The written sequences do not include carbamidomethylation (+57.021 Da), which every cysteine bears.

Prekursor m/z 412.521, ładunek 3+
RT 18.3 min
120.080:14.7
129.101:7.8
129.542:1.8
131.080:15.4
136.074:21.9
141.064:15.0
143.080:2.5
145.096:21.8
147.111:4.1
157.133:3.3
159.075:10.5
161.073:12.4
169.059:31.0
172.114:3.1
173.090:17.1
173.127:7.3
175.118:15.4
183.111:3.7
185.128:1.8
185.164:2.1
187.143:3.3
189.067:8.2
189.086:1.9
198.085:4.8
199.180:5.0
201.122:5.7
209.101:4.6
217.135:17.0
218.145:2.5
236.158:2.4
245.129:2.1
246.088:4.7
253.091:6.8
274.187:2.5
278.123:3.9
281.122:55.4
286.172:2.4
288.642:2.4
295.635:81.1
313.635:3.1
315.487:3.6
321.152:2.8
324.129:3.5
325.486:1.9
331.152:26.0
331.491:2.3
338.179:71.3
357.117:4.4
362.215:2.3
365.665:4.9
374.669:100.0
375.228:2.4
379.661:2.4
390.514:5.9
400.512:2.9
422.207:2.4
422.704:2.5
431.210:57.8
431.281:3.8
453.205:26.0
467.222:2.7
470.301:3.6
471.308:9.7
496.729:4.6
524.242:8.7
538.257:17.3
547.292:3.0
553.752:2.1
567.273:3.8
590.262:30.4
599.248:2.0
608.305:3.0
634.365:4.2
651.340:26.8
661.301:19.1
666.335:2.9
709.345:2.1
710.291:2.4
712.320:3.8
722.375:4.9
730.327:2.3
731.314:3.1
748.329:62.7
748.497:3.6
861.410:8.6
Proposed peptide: EGGMISAHDYR - firm, 99%
PTMs: none | Chemical formula: C51H78N16O18S | Matched intensity: 66% | Cleavages seen: 9 of 10 | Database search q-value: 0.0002 | Measured neutral mass: 1234.541 Da | Order taken from the database: none
Annotation:
136.074: imm(Y)
159.075: a2
161.073: internal GM-CO
169.059: b2-H2O
173.127: internal IS-CO
175.118: y1
183.111: internal IS-H2O
189.067: internal GM
201.122: internal IS
209.101: internal AH
217.135: internal MI-CO
245.129: internal MI
246.088: internal GGM
253.091: internal HD
295.635: y4²⁺
321.152: y2-NH3
324.129: internal AHD
331.152: y5²⁺
331.491: y8³⁺
338.179: y2
357.117: b4-H2O
365.665: y6-H2O²⁺
374.669: y6²⁺
422.207: y7-H2O²⁺
431.210: y7²⁺
453.205: y3
496.729: y8²⁺
553.752: y10²⁺
590.262: y4
661.301: y5
730.327: y6-H2O
748.329: y6
861.410: y7

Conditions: Enzymatic digestion was performed using trypsin. The spectra come from Orbitrap Exploris 480, and fragmentation was by HCD.